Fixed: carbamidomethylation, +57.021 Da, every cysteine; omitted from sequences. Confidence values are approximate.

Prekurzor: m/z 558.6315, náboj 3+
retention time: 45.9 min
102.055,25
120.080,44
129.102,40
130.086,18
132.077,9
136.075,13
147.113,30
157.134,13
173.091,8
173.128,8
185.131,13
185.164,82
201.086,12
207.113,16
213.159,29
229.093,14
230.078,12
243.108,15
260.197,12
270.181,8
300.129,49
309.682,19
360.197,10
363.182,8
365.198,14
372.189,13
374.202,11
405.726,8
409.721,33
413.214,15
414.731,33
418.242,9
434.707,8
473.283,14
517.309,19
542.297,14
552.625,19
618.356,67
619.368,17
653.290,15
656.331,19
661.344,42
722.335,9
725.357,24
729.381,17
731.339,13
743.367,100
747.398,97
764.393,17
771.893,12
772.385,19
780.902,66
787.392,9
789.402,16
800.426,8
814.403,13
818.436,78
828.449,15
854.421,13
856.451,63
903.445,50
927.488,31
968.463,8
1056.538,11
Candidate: IADRAESLAETVRDK (99%)
Modifications: none | Formula: C69H120N22O26 | Intensity explained: 60% | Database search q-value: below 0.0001 | Observed mass: 1672.873 Da
Annotation:
743.367,b7
747.398,y6
818.436,y7
618.356,y5
780.902,y14^2
856.451,b8
129.102,y1-H2O
409.721,y7^2
927.488,b9
147.113,y1
102.055,Imm-E
725.357,b7-H2O
772.385,y14-NH3^2
517.309,y4
656.331,b6
552.625,parent-H2O^3
309.682,y5^2
130.086,y1-NH3
729.381,y6-H2O
764.393,b14^2
365.198,y6-H2O^2
185.131,b2
157.134,a2
372.189,b7^2
201.086,internal-AE
771.893,y14-H2O^2
374.202,y6^2
1056.538,b10
418.242,y3
173.091,internal-AE-CO
363.182,b7-H2O^2
800.426,y7-H2O
Probably mixed in: LVNQGMIQGR, 2+, precursor 558.30. Ions: b2 213.159, y3 360.197, y4 473.283, y6 661.344, y7 789.402, y8 903.445

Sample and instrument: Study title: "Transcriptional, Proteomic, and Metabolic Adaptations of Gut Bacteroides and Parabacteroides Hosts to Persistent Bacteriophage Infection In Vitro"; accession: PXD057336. Digestion: trypsin. The mass spectrometer used was Orbitrap Exploris 480, with HCD as the fragmentation method.